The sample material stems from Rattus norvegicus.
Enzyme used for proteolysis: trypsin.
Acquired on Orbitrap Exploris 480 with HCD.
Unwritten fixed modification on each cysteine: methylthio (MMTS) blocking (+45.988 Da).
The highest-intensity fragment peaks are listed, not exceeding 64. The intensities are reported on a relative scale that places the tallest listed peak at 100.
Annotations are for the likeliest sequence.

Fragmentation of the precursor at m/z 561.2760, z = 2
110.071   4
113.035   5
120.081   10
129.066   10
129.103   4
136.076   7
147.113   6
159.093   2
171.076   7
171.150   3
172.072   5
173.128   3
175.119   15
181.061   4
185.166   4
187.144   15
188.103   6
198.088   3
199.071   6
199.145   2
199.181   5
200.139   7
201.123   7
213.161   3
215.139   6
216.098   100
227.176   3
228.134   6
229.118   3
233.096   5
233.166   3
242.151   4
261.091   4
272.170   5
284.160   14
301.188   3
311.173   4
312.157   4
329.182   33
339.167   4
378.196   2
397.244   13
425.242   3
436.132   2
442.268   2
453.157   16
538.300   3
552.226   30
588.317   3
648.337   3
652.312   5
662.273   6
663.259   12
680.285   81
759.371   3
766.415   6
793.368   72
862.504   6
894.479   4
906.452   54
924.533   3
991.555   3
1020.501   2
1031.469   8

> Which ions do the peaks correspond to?
175.12 is y1, 188.10 is a2, 198.09 is b2-H2O, 199.07 is b2-NH3, 199.18 is internal LL-CO, 200.14 is internal NL-CO, 216.10 is b2, 227.18 is internal LL, 228.13 is internal NL, 242.15 is internal LQ, 301.19 is a3, 311.17 is b3-H2O, 312.16 is b3-NH3, 329.18 is b3, 425.24 is b4-NH3, 436.13 is y3-NH3, 442.27 is b4, 453.16 is y3, 552.23 is y4, 662.27 is y5-H2O, 663.26 is y5-NH3, 680.29 is y5, 793.37 is y6, 906.45 is y7, 1020.50 is y8

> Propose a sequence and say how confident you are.
TNLLQVCER
ID confidence: very high, 99%